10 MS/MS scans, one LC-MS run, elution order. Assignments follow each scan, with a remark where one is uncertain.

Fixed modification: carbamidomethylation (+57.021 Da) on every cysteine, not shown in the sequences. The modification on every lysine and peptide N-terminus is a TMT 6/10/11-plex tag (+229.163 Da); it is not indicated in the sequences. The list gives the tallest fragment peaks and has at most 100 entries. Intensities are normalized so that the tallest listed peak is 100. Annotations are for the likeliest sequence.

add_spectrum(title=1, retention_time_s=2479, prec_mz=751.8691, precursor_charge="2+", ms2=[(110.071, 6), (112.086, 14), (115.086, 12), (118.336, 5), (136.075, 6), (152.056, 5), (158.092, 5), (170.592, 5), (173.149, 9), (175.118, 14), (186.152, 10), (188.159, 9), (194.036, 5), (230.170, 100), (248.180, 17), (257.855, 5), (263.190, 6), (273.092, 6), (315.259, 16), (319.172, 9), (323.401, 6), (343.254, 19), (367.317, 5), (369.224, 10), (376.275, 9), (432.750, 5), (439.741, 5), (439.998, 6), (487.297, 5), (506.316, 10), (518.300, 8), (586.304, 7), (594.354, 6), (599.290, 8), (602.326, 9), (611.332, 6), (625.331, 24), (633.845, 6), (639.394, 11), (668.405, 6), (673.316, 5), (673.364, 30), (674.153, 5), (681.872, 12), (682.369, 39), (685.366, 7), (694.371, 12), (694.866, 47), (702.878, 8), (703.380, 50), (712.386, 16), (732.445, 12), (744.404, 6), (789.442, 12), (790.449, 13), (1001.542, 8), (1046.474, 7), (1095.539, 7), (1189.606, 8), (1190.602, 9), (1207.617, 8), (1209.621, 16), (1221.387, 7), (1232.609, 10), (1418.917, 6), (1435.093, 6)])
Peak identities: y1+ at 175.118 | y3+ at 319.172 | b1+ at 343.254 | b2+ at 506.316 | y1-NH3+ at 158.092 | y6-H3PO4+ at 599.290 | b5-NH3+ at 789.442 | a1+ at 315.259 | precursor-H3PO4++ at 702.878 | imm R-NH3 at 112.086 | imm Y at 136.075 | tag ion at 230.170
Match: LYSGRPNS(+79.97)GSR
Est. probability: 80%
Competing matches: LYSGRPNSGS(+79.97)R (5%); anything else (15%)
Precursor neutral mass: 1501.724 Da

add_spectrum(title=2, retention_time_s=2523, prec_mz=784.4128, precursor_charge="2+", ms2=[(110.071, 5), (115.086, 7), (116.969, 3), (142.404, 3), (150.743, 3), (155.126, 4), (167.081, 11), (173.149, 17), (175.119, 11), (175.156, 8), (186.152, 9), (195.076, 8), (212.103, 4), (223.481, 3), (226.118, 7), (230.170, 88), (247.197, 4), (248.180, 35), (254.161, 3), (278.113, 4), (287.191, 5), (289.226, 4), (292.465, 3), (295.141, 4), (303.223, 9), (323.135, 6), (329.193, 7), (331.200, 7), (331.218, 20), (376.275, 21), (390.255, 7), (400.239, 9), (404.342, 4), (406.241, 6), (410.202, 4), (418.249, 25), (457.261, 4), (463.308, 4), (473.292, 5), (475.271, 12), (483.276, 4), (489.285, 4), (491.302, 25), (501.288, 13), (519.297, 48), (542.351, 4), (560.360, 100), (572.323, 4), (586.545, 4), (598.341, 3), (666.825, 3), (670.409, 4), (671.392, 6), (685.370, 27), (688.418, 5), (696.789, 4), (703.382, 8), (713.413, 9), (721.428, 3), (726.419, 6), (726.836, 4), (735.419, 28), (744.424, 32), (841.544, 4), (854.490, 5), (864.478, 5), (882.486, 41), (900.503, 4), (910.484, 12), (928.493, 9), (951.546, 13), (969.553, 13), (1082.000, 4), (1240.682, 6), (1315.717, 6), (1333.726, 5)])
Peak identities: y1+ at 376.275 | y2+ at 463.308 | y3+ at 560.360 | y4+ at 688.418 | b1+ at 331.218 | b2+ at 418.249 | b3+ at 519.297 | y3-H2O+ at 542.351 | y4-H2O+ at 670.409 | y4-NH3+ at 671.392 | y6-H3PO4+ at 854.490 | y7-H3PO4+ at 951.546 | b2-H2O+ at 400.239 | b3-H2O+ at 501.288 | b4-H2O+ at 598.341 | b5-H3PO4+ at 685.370 | b7-H3PO4+ at 910.484 | a1+ at 303.223 | a2+ at 390.255 | a3+ at 491.302 | precursor-H3PO4++ at 735.419 | internal PQ at 226.118 | internal PQPS at 410.202 | tag ion at 230.170
Match: TSTPS(+79.97)PQPSK
Est. probability: 95%
Competing matches: none
Precursor neutral mass: 1566.811 Da

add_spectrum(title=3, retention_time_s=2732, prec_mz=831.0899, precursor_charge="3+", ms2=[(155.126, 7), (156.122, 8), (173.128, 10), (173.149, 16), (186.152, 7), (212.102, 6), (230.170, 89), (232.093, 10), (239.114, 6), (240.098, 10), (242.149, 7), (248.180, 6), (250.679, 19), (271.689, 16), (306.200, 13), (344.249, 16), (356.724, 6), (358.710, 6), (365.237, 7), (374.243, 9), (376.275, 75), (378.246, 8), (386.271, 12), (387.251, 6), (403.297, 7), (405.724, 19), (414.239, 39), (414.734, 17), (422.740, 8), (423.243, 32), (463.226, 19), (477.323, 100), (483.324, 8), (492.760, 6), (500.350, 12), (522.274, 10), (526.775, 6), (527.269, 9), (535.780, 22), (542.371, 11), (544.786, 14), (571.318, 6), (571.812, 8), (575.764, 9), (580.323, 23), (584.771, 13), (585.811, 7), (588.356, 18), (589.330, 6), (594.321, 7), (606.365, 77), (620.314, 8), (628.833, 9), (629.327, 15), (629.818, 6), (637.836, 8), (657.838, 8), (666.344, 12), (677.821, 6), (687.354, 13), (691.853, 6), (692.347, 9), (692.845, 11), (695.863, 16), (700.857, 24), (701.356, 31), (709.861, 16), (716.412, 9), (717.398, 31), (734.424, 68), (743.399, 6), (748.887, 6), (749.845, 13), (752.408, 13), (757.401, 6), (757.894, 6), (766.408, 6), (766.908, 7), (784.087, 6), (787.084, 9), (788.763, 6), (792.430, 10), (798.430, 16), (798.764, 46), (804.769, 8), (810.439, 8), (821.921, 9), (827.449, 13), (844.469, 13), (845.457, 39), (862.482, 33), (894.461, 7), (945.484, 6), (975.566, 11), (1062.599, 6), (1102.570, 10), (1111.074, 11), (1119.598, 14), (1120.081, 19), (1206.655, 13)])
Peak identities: y1+ at 376.275 | y2+ at 477.323 | y3+ at 606.365 | y4+ at 734.424 | y5+ at 862.482 | y6+ at 975.566 | y7+ at 1062.599 | y9+ at 1206.655 | b1+ at 386.271 | b2+ at 542.371 | b2++ at 271.689 | b5++ at 463.226 | y3-H2O+ at 588.356 | y4-H2O+ at 716.412 | y4-NH3+ at 717.398 | y4-H2O++ at 358.710 | y5-H2O+ at 844.469 | y5-NH3+ at 845.457 | y5-H2O++ at 422.740 | b3-NH3+ at 692.347 | b3-H3PO4++ at 306.200 | b4-H3PO4++ at 356.724 | b5-H3PO4++ at 414.239 | b8-H3PO4++ at 544.786 | b8-H2O++ at 584.771 | b9-H3PO4++ at 594.321 | b10-H3PO4++ at 637.836 | b10-H2O++ at 677.821 | b11-H3PO4++ at 666.344 | b12-H3PO4++ at 709.861 | b12-H2O++ at 749.845 | b13-H3PO4++ at 766.408 | b15-H3PO4++ at 894.461 | precursor-H3PO4+++ at 798.430 | internal SGS at 232.093 | internal LQ at 242.149 | tag ion at 230.170 | b13-H3PO4++ M+1 at 766.908
Match: RRS(+79.97)TDSSSVSGSLQQETK
Est. probability: 95%
Competing matches: none
Precursor neutral mass: 2490.248 Da

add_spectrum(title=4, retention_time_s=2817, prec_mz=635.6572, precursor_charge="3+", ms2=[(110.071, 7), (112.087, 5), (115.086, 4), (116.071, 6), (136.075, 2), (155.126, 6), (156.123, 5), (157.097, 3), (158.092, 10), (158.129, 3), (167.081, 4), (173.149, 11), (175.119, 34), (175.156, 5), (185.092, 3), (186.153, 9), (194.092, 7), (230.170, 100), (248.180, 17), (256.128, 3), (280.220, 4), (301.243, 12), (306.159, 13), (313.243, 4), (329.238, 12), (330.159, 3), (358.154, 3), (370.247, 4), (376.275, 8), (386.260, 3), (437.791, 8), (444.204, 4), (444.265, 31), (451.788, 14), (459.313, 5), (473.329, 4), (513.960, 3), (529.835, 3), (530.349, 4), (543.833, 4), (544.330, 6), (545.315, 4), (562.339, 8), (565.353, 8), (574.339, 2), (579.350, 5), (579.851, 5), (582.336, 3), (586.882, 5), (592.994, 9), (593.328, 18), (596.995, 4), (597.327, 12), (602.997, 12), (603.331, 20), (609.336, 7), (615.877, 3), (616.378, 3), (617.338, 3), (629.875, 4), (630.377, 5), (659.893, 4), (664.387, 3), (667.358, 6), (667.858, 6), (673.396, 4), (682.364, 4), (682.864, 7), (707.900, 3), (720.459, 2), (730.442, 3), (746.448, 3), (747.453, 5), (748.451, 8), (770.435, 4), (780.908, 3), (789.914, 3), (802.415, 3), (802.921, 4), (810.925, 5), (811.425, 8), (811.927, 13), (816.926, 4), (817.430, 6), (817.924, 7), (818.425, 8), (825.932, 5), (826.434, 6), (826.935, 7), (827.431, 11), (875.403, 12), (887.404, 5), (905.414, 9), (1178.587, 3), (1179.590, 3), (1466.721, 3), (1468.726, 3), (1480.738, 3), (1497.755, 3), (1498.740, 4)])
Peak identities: y1+ at 175.119 | y2+ at 306.159 | b1+ at 329.238 | b2+ at 444.265 | b3+ at 545.315 | b4++ at 451.788 | b6++ at 543.833 | b7++ at 579.350 | b8++ at 629.875 | y1-NH3+ at 158.092 | y9-H3PO4+ at 905.414 | y11-H3PO4++ at 682.364 | b9-H3PO4++ at 664.387 | b10-H3PO4++ at 707.900 | a1+ at 301.243 | precursor-H3PO4+++ at 602.997 | internal PSA at 256.128 | internal DTK at 574.339 | imm R-NH3 at 112.087 | tag ion at 230.170 | b7++ M+1 at 579.851 | precursor-H3PO4+++ M+1 at 603.331 | b8++ M+1 at 630.377
Match: VDTKPSATS(+79.97)SSMR
Est. probability: 60%
Competing matches: VDTKPSATSS(+79.97)SMR (15%); VDTKPSATSSS(+79.97)MR (10%); VDTKPSAT(+79.97)SSSMR (10%)
Precursor neutral mass: 1903.950 Da

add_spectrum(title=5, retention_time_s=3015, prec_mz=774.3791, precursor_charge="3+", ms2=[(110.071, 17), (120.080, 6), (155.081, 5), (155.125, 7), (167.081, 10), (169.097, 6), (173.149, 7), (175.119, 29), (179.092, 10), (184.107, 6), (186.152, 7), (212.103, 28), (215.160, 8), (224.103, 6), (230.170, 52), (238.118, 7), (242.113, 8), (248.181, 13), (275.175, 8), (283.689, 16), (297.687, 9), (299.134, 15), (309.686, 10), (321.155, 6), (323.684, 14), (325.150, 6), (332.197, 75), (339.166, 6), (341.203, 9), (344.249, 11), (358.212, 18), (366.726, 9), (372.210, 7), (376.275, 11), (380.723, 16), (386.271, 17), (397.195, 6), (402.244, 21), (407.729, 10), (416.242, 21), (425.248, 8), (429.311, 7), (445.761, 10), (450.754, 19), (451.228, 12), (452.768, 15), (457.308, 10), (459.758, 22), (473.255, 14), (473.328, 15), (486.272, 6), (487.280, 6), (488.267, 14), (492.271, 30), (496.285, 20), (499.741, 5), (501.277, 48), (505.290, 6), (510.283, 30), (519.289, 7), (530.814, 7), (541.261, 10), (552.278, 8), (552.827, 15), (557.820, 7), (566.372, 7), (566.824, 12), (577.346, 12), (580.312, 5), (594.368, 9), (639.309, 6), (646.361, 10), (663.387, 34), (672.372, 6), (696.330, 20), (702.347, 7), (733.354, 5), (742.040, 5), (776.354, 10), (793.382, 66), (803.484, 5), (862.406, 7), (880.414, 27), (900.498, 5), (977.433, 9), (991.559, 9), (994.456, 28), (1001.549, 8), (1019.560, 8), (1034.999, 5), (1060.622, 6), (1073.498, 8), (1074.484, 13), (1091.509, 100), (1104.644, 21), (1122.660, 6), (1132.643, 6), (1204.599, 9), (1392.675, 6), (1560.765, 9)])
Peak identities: y1+ at 175.119 | y3+ at 451.228 | y4+ at 552.278 | y5+ at 639.309 | y6+ at 696.330 | y7+ at 793.382 | y7++ at 397.195 | y8+ at 880.414 | y9+ at 994.456 | y10+ at 1091.509 | y11+ at 1204.599 | y13+ at 1392.675 | y15+ at 1560.765 | b1+ at 386.271 | b2+ at 457.308 | b3+ at 594.368 | b3++ at 297.687 | y7-NH3+ at 776.354 | y8-H2O+ at 862.406 | y9-NH3+ at 977.433 | y10-H2O+ at 1073.498 | y10-NH3+ at 1074.484 | b4-H3PO4+ at 663.387 | b4-H3PO4++ at 332.197 | b5-H3PO4++ at 380.723 | b6-H3PO4++ at 416.242 | b7-H3PO4++ at 459.758 | b7-H2O++ at 499.741 | b8-H3PO4+ at 1019.560 | b8-H3PO4++ at 510.283 | b9-H3PO4+ at 1132.643 | b9-H3PO4++ at 566.824 | b11-H3PO4++ at 672.372 | a2+ at 429.311 | a3+ at 566.372 | internal PG at 155.081 | internal PA at 169.097 | internal PN-CO at 184.107 | internal PN at 212.103 | internal SPG-H2O at 224.103 | internal SPG at 242.113 | internal PNS at 299.134 | imm H at 110.071 | imm F at 120.080 | tag ion at 230.170
Match: RAHS(+79.97)PASTLPNSPGSTFER
Est. probability: 99%
Competing matches: none
Precursor neutral mass: 2320.115 Da

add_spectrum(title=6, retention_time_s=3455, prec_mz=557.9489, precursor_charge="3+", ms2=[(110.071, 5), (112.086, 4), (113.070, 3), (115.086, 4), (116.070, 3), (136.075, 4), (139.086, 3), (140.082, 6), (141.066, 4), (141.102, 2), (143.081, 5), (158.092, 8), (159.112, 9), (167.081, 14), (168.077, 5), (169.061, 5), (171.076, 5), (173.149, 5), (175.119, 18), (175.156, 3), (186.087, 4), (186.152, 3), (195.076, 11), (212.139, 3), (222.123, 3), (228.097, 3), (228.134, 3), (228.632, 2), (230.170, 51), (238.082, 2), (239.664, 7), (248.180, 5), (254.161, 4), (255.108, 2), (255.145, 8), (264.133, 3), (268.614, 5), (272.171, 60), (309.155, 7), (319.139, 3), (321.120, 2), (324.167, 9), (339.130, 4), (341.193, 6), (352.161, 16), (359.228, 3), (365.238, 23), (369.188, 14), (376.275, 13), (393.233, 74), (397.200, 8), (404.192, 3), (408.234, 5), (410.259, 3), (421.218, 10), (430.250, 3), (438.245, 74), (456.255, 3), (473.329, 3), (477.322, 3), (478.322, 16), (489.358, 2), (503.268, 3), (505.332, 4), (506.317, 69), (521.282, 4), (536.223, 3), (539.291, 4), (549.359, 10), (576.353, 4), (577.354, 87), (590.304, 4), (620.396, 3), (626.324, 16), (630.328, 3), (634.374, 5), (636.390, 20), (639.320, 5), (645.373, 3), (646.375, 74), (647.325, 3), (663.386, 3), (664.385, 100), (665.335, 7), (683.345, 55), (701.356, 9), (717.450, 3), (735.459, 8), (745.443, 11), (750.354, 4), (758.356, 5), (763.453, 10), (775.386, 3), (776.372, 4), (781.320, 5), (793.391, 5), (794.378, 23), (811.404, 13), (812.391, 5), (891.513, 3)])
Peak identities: y1+ at 175.119 | y2+ at 272.171 | y4+ at 536.223 | y4++ at 268.614 | y5++ at 319.139 | y7+ at 781.320 | b1+ at 393.233 | b2+ at 506.317 | b3+ at 577.354 | b4+ at 664.385 | b5+ at 763.453 | b6+ at 891.513 | y1-NH3+ at 158.092 | y2-H2O+ at 254.161 | y2-NH3+ at 255.145 | y3-H3PO4+ at 341.193 | y4-H3PO4+ at 438.245 | y5-H3PO4+ at 539.291 | y6-H3PO4+ at 626.324 | y7-H3PO4+ at 683.345 | y8-H3PO4+ at 811.404 | b4-H2O+ at 646.375 | b5-H2O+ at 745.443 | a1+ at 365.238 | a2+ at 478.322 | a3+ at 549.359 | a4+ at 636.390 | a5+ at 735.459 | internal QG at 186.087 | internal VQ at 228.134 | imm R-NH3 at 112.086 | imm Y at 136.075 | tag ion at 230.170
Match: YIASVQGSTPS(+79.97)PR
Est. probability: 99%
Competing matches: none
Precursor neutral mass: 1670.825 Da

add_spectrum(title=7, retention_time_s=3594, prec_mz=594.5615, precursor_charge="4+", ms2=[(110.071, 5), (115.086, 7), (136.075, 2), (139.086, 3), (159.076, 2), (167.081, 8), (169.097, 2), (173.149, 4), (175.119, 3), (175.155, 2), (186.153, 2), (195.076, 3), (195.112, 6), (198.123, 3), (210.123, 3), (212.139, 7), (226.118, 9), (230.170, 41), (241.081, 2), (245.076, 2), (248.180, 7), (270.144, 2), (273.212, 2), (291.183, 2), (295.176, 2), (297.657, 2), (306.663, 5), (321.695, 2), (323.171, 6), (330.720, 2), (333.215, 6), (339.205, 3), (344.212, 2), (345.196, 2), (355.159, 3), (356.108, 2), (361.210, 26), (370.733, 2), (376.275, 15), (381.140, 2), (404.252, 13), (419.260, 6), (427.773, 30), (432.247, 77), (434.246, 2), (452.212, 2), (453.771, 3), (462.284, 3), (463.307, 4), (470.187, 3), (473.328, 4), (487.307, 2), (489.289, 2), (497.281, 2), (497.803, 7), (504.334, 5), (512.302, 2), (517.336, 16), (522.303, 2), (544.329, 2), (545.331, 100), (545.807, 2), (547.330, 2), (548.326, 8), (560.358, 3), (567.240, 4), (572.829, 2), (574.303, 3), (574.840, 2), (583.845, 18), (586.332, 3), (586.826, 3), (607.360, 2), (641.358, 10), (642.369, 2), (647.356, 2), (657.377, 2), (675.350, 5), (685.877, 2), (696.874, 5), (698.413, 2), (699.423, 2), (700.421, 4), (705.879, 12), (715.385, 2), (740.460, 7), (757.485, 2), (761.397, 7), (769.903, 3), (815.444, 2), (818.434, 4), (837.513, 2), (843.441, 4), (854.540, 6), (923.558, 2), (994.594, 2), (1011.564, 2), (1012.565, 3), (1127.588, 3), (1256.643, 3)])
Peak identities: y1+ at 376.275 | y2+ at 504.334 | y3++ at 330.720 | y4+ at 757.485 | y5+ at 854.540 | y5++ at 427.773 | b1+ at 361.210 | b2+ at 432.247 | b3+ at 545.331 | y2-NH3+ at 487.307 | y4-NH3+ at 740.460 | y4-NH3++ at 370.733 | y5-NH3+ at 837.513 | y5-NH3++ at 419.260 | y6-H3PO4+ at 923.558 | y6-H3PO4++ at 462.284 | y7-H3PO4+ at 994.594 | y7-H3PO4++ at 497.803 | y8-H3PO4++ at 548.326 | y9-H3PO4++ at 583.845 | y10-H3PO4++ at 641.358 | y11-H3PO4++ at 705.879 | y12-H3PO4++ at 769.903 | y13-H3PO4++ at 818.434 | a1+ at 333.215 | a2+ at 404.252 | a3+ at 517.336 | internal PP at 195.112 | internal PQ-CO at 198.123 | internal PQ at 226.118 | internal ED at 245.076 | internal PPQ at 323.171 | internal PQE at 355.159 | internal PPQE at 452.212 | internal PQED at 470.187 | internal PPQED at 567.240 | tag ion at 230.170
Match: MALPPQEDATAS(+79.97)PPRQK
Est. probability: 99%
Competing matches: none
Precursor neutral mass: 2374.217 Da

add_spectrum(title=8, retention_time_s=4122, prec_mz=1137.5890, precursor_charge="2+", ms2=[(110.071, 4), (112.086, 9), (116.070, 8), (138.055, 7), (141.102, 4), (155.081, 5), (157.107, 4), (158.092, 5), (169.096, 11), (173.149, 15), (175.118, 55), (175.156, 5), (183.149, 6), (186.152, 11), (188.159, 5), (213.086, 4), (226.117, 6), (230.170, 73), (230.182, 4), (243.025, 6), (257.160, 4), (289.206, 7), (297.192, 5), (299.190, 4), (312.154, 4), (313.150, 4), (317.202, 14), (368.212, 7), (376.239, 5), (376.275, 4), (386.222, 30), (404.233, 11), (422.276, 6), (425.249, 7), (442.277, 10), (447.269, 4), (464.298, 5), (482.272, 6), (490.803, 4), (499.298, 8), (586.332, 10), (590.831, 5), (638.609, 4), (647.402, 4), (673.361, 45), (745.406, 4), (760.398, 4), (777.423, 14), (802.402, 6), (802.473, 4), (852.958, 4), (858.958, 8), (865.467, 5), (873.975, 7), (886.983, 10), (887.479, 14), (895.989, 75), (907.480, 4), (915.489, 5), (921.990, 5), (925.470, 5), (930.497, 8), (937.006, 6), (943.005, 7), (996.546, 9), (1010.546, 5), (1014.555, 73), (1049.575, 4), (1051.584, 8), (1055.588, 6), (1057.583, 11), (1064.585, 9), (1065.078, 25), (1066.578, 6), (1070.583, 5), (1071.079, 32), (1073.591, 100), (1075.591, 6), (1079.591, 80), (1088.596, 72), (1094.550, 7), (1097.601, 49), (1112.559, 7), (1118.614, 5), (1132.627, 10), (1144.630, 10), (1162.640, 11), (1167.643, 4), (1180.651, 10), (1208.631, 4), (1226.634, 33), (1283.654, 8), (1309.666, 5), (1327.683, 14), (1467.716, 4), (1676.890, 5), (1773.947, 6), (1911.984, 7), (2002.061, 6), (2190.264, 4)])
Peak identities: y1+ at 175.118 | y4+ at 442.277 | y5+ at 499.298 | y6+ at 586.332 | y7+ at 673.361 | y8+ at 802.402 | y9+ at 915.489 | y10+ at 1014.555 | y12+ at 1226.634 | y13+ at 1327.683 | y17++ at 895.989 | b1+ at 317.202 | y1-H2O+ at 157.107 | y1-NH3+ at 158.092 | y2-NH3+ at 257.160 | y4-NH3+ at 425.249 | y5-NH3+ at 482.272 | y10-H2O+ at 996.546 | y11-NH3+ at 1112.559 | y12-H2O+ at 1208.631 | y13-H2O+ at 1309.666 | y16-NH3+ at 1676.890 | y17-NH3+ at 1773.947 | y17-H2O++ at 886.983 | y17-NH3++ at 887.479 | y18-H3PO4++ at 930.497 | b2-H3PO4+ at 386.222 | b9-H3PO4+ at 1162.640 | b18-H3PO4+ at 2002.061 | a1+ at 289.206 | precursor-H3PO4++ at 1088.596 | internal PA-CO at 141.102 | internal GP at 155.081 | internal PA at 169.096 | internal PD at 213.086 | internal GPA at 226.117 | internal PDV at 312.154 | internal SGPA at 313.150 | internal PPLR at 464.298 | imm R-NH3 at 112.086 | tag ion at 230.170
Match: SS(+79.97)PPLRTPDVLESSGPAVR
Est. probability: 98%
Competing matches: none
Precursor neutral mass: 2273.163 Da

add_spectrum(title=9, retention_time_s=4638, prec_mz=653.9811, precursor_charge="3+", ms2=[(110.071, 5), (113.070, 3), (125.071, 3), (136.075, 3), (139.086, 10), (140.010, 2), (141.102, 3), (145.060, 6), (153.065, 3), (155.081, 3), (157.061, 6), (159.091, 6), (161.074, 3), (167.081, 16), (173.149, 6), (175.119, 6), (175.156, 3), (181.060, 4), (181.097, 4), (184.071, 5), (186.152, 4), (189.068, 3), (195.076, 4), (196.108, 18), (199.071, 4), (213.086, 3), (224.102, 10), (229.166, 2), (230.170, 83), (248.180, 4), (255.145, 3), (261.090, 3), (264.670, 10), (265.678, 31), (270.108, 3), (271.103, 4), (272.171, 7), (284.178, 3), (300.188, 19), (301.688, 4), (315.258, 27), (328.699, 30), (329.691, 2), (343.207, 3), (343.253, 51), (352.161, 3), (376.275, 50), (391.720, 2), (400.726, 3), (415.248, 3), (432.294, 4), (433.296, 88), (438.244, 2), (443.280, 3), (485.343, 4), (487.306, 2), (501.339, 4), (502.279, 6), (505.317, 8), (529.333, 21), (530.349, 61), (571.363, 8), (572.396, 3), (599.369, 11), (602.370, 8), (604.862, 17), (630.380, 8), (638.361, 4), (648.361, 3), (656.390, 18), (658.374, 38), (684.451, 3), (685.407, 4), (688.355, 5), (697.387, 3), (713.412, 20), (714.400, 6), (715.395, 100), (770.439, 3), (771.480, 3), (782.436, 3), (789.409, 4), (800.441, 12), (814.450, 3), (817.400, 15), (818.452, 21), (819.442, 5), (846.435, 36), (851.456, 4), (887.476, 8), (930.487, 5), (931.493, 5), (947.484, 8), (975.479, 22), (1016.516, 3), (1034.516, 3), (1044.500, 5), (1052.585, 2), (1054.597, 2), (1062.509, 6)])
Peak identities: y1+ at 376.275 | y2+ at 433.296 | y3+ at 530.349 | y3++ at 265.678 | b1+ at 343.253 | b2+ at 529.333 | b3+ at 658.374 | b4+ at 715.395 | b5+ at 846.435 | b6+ at 975.479 | b7+ at 1062.509 | y4-H3PO4+ at 599.369 | y4-H3PO4++ at 300.188 | y5-H3PO4+ at 656.390 | y5-H3PO4++ at 328.699 | y6-H3PO4+ at 713.412 | y7-H3PO4+ at 800.441 | y7-H3PO4++ at 400.726 | y8-H3PO4+ at 887.476 | y9-H3PO4+ at 1016.516 | b4-H2O+ at 697.387 | b7-H2O+ at 1044.500 | a1+ at 315.258 | a2+ at 501.339 | a3+ at 630.380 | a6+ at 947.484 | a7+ at 1034.516 | internal SG at 145.060 | internal PG at 155.081 | internal GM-CO at 161.074 | internal GM at 189.068 | internal ME at 261.090 | imm W at 159.091 | tag ion at 230.170
Match: IWEGMESSGGS(+79.97)PGK
Est. probability: 99%
Competing matches: none
Precursor neutral mass: 1958.921 Da

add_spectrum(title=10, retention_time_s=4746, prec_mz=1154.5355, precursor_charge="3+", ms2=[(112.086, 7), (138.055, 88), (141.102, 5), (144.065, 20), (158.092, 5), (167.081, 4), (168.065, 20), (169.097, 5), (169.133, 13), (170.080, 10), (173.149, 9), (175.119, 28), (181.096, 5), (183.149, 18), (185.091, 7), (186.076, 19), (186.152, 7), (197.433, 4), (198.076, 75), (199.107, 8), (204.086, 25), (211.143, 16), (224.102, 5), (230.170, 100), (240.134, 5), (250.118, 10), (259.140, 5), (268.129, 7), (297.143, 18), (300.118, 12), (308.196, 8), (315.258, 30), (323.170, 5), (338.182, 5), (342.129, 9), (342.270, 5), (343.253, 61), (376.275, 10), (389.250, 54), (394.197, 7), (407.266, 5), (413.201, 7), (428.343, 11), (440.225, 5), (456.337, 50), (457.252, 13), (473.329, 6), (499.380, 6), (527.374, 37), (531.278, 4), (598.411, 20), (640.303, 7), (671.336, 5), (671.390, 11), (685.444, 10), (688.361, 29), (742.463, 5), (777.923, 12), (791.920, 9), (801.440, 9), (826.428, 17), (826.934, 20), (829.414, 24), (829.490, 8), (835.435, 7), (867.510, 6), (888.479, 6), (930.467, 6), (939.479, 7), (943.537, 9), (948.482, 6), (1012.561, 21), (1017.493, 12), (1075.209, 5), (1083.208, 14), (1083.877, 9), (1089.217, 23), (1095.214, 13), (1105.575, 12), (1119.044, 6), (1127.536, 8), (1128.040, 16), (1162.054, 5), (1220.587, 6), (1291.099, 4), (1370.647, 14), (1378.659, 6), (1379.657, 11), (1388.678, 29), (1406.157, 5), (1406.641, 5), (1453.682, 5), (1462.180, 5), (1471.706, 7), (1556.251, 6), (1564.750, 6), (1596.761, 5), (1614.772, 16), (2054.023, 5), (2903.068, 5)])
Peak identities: y1+ at 175.119 | y3+ at 389.250 | y6+ at 688.361 | y7+ at 801.440 | y8+ at 888.479 | y11+ at 1220.587 | y13+ at 1388.678 | y15+ at 1614.772 | b1+ at 343.253 | b2+ at 456.337 | b3+ at 527.374 | b4+ at 598.411 | b5+ at 685.444 | b6+ at 742.463 | b7+ at 829.490 | b8+ at 943.537 | y1-NH3+ at 158.092 | y2-NH3+ at 259.140 | y6-NH3+ at 671.336 | y15-H2O+ at 1596.761 | y21-H3PO4++ at 1127.536 | b9-H3PO4+ at 1012.561 | b14-H3PO4++ at 791.920 | a1+ at 315.258 | a2+ at 428.343 | a3+ at 499.380 | internal PAA at 240.134 | internal PSD at 300.118 | internal LPSD at 413.201 | imm R-NH3 at 112.086 | tag ion at 230.170 | y21-H3PO4++ M+1 at 1128.040
Match: LLAASGSNS(+79.97)PTRSES(+79.97)PEPAATCSLPSDLTR
Est. probability: 90%
Competing matches: LLAASGSNS(+79.97)PTRSESPEPAAT(+79.97)CSLPSDLTR (5%)
Precursor neutral mass: 3460.585 Da

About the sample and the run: The material is from Homo sapiens. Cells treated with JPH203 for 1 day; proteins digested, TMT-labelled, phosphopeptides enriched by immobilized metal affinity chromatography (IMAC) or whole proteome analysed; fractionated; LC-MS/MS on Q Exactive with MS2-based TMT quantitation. Sample conditions: strain: HuCCT1; material: biliary tract cancer cells; extract: IMAC phosphopeptide enrichment. Digestion protease: trypsin. Instrument = Q Exactive.